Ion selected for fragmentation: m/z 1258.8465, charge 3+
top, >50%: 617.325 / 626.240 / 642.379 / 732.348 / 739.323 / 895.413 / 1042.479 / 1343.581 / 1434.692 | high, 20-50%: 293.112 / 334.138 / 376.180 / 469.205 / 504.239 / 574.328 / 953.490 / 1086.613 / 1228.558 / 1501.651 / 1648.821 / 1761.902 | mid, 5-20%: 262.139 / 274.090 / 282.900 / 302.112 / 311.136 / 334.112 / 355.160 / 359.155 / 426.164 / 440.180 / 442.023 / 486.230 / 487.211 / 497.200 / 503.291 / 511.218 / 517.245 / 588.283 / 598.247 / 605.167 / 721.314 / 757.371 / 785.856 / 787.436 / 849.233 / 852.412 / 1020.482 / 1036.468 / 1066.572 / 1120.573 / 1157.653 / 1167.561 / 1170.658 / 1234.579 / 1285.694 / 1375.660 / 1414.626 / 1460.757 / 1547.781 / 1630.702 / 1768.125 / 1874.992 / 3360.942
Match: DAFYEIIDSLSGDDDDEDEESADWFYDLQNDK
Estimated probability: 99%
Alternative assignments: none in contention
Formula: C163H224N36O68
Calculated mass: 3773.5177 Da
Error: +0.0 ppm
Intensity explained: 61%
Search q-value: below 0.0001
Neutral mass: 3773.518 Da
Annotated peaks: {"y2": 262.139, "YE internal": 293.112, "DW internal": 302.112, "FY internal": 311.136, "b3": 334.138, "y3-NH3": 359.155, "y3": 376.180, "FYD internal": 426.164, "FYE internal": 440.180, "a4": 469.205, "y4-H2O": 486.230, "y4-NH3": 487.211, "b4": 497.200, "y4": 504.239, "AFYE internal": 511.218, "a5": 598.247, "y5": 617.325, "b5": 626.240, "b6-H2O": 721.314, "y6": 732.348, "b6": 739.323, "b7": 852.412, "y7": 895.413, "b9-H2O": 1036.468, "y8": 1042.479, "b10": 1167.561, "y9": 1228.558, "y10": 1343.581, "y11": 1414.626, "y12": 1501.651, "y13": 1630.702}

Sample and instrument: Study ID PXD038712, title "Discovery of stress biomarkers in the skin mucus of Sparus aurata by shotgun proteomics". organism=Sparus aurata. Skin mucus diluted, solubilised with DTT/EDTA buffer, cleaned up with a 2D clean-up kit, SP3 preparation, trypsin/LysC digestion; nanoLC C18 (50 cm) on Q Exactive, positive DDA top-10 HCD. Sample details: material: skin mucus; treatment: hypoxia. Enzyme used for proteolysis: trypsin. The mass spectrometer used for acquisition was Q Exactive.